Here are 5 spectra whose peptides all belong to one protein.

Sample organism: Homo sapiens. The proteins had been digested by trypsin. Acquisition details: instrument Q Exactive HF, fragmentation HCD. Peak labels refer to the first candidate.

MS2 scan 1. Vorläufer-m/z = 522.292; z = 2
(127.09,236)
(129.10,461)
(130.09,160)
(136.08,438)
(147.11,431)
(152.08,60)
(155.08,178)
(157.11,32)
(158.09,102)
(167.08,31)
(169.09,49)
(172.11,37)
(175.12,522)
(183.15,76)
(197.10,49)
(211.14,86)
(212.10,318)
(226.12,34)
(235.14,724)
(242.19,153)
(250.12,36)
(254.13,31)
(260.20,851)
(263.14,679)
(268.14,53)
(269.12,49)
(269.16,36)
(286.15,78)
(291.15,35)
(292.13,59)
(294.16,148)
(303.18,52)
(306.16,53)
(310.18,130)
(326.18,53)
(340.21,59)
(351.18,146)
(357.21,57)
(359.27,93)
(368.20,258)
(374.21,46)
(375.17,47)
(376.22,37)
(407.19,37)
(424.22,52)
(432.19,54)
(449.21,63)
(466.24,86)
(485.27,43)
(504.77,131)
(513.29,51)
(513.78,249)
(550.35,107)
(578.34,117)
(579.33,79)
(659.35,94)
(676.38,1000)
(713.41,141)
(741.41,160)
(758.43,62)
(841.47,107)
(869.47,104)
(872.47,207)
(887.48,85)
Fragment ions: y1 = 175.12; y2 = 303.18; y3 = 466.24; y4 = 579.33; y5 = 676.38; b2 = 155.08; b3 = 212.10; b4 = 368.20; b6 = 578.34; b7 = 741.41; b8 = 869.47; y1-H2O = 157.11; y1-NH3 = 158.09; y2-NH3 = 286.15; y3-NH3 = 449.21; y5-NH3 = 659.35; y7-NH3 = 872.47; y8-NH3^2+ = 485.27; b4-NH3 = 351.18; a2 = 127.09; a4 = 340.21; a6 = 550.35; a7 = 713.41; a8 = 841.47; p-H2O^2+ = 513.29; p-NH3^2+ = 513.78; PL-CO internal = 183.15; PL internal = 211.14; YQ internal = 292.13; PLY internal = 374.21; imm(Y) = 136.08
ID: GPGRPLYQR
Confidence: near certain

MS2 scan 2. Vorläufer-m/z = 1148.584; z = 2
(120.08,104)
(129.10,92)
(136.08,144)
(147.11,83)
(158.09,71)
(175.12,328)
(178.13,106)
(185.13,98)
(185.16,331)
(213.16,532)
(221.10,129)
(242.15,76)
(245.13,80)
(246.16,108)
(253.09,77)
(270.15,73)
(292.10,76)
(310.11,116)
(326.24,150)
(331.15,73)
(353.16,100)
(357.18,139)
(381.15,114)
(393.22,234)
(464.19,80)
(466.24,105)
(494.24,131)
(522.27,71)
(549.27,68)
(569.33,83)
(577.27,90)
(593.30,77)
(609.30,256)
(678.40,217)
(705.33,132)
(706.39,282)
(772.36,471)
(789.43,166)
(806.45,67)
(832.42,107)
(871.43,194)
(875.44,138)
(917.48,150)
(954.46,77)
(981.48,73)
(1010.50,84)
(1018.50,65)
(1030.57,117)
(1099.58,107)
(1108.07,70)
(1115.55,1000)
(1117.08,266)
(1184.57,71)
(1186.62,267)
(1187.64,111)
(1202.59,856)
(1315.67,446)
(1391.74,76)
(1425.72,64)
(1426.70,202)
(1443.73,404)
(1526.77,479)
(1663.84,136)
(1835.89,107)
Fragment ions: y1 = 175.12; y2 = 246.16; y3 = 393.22; y4 = 522.27; y5 = 609.30; y6 = 772.36; y7 = 871.43; y8 = 1018.50; y9 = 1115.55; y10 = 1202.59; y11 = 1315.67; y12 = 1443.73; b2 = 213.16; b3 = 326.24; b6 = 569.33; b7 = 706.39; b9 = 981.48; b13 = 1425.72; y1-NH3 = 158.09; y10-H2O = 1184.57; y12-NH3 = 1426.70; y13-CH4SO = 1526.77; b8-CH4SO = 789.43; b9-CH4SO = 917.48; b10-CH4SO = 1030.57; a2 = 185.16; a7 = 678.40; LA internal = 185.13; QL internal = 242.15; PF internal = 245.13; DH internal = 253.09; GDH internal = 310.11; LAGD internal = 357.18; AGDH internal = 381.15; imm(F) = 120.08; imm(Y) = 136.08
ID: IVLAGDHM[Oxidation]QLSPFVYSEFAR
Confidence: near certain

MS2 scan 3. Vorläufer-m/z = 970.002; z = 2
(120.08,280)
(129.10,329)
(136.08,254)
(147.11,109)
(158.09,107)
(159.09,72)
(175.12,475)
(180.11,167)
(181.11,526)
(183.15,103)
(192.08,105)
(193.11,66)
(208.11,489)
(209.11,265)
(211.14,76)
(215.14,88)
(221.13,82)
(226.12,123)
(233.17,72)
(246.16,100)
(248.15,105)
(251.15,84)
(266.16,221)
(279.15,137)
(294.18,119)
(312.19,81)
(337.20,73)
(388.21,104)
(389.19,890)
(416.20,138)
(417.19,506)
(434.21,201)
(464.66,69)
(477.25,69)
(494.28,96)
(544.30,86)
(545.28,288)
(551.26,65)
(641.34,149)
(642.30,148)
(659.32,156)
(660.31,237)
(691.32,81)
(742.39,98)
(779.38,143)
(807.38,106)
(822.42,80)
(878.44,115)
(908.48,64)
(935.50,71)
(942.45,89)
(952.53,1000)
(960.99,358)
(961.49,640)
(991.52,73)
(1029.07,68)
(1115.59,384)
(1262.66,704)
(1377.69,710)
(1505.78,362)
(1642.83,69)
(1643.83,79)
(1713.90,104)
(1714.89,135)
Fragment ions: y1 = 175.12; y2 = 246.16; y4 = 494.28; y5 = 641.34; y6 = 742.39; y8 = 952.53; y9 = 1115.59; y10 = 1262.66; y11 = 1377.69; y12 = 1505.78; y13 = 1642.83; y14 = 1713.90; b2 = 226.12; b4 = 434.21; y1-NH3 = 158.09; y4-NH3 = 477.25; y8-NH3 = 935.50; b2-H2O = 208.11; b3-H2O = 279.15; b4-H2O = 416.20; b4-NH3 = 417.19; b5-H2O = 544.30; b5-NH3 = 545.28; b6-H2O = 659.32; b6-NH3 = 660.31; b7-NH3 = 807.38; p-H2O^2+ = 960.99; p-NH3^2+ = 961.49; AH-CO internal = 181.11; PL-CO internal = 183.15; AH internal = 209.11; PL internal = 211.14; LT internal = 215.14; HK internal = 266.16; PLT-H2O internal = 294.18; PLT internal = 312.19; AHK internal = 337.20; imm(F) = 120.08; imm(Y) = 136.08; y13 isotope = 1643.83; y14 isotope = 1714.89
ID: QPAHKDFYPLTFFTAR
Confidence: near certain

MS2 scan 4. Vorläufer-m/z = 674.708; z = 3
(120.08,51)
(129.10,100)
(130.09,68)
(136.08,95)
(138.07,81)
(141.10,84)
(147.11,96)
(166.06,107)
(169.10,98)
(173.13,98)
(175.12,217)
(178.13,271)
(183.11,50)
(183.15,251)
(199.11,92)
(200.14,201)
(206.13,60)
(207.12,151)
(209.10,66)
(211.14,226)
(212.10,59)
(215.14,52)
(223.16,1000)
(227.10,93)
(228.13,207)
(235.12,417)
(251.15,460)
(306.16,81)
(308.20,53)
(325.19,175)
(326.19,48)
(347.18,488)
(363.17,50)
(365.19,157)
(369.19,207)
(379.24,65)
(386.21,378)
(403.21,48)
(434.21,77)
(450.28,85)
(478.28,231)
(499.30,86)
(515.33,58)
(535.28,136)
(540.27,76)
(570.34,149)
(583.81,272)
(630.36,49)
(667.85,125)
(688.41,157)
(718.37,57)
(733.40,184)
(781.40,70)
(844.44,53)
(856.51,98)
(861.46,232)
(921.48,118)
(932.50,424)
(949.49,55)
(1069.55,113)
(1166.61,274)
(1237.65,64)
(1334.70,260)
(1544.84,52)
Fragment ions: y1 = 175.12; y3 = 386.21; y4 = 499.30; y5 = 570.34; y6 = 733.40; y7 = 861.46; y8 = 932.50; y9 = 1069.55; y9^2+ = 535.28; y10 = 1166.61; y10^2+ = 583.81; y11 = 1237.65; y12 = 1334.70; y12^2+ = 667.85; y14 = 1544.84; b2 = 251.15; b3 = 365.19; b4 = 478.28; b6 = 688.41; b8 = 856.51; y3-NH3 = 369.19; y7-NH3 = 844.44; b3-H2O = 347.18; a2 = 223.16; a4 = 450.28; PA-CO internal = 141.10; PA internal = 169.10; LP-CO internal = 183.15; IN-CO internal = 200.14; PH-CO internal = 207.12; HA internal = 209.10; LP internal = 211.14; PN internal = 212.10; IN internal = 228.13; PH internal = 235.12; APH internal = 306.16; PLP internal = 308.20; NLP internal = 325.19; AQY internal = 363.17; PLPA internal = 379.24; PAPH internal = 403.21; imm(Y) = 136.08
ID: HINLPLPAPHAQYAIPNR
Confidence: near certain

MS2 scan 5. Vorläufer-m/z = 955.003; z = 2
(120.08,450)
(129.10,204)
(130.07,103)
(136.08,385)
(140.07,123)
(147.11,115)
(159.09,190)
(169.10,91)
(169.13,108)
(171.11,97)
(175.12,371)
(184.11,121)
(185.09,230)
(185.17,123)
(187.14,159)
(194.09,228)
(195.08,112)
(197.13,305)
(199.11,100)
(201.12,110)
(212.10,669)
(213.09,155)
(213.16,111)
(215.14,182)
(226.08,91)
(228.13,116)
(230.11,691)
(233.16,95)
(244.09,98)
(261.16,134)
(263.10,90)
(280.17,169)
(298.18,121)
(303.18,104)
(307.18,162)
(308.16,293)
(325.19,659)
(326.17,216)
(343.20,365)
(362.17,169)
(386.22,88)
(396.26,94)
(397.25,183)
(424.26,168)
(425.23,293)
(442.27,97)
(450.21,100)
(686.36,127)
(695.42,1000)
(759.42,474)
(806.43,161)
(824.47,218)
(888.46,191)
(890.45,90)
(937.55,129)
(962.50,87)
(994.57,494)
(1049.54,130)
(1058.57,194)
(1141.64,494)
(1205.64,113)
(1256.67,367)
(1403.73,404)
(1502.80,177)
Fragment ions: y1 = 175.12; y2 = 303.18; y3 = 450.21; y6 = 759.42; y7 = 888.46; y9 = 1058.57; y10 = 1205.64; b2 = 230.11; b3 = 343.20; b4 = 442.27; y3-CH4SO = 386.22; y6-CH4SO = 695.42; y7-CH4SO = 824.47; y8-CH4SO = 937.55; y9-CH4SO = 994.57; y10-CH4SO = 1141.64; y11-CH4SO = 1256.67; y12-CH4SO = 1403.73; y13-CH4SO = 1502.80; b2-H2O = 212.10; b2-NH3 = 213.09; b3-H2O = 325.19; b6-H2O = 686.36; b8-H2O = 890.45; VFD internal = 362.17; imm(F) = 120.08
ID: QTIVFDFGLEPVLM[Oxidation]QR
Confidence: near certain

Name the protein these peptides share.
Probable helicase with zinc finger domain (HELZ, P42694).